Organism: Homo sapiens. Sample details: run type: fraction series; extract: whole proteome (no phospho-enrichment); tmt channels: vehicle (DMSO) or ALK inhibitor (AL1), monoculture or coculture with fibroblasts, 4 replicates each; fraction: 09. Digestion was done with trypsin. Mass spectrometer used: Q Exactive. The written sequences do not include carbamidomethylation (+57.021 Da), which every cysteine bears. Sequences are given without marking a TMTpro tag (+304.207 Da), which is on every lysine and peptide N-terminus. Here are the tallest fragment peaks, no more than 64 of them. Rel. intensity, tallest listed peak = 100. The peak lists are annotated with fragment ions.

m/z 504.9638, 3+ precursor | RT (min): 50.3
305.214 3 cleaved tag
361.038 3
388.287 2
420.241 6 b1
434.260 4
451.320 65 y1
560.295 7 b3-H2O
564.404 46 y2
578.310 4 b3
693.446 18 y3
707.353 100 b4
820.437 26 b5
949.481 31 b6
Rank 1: DGTELELK [near certain]
Calculated monoisotopic mass: 1511.8692 Da | Precursor mass error: +0.2 ppm | Cleavages seen: 6 of 7 | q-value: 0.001 | Measured neutral mass: 1511.870 Da | Residues the ladder does not order: G2-T3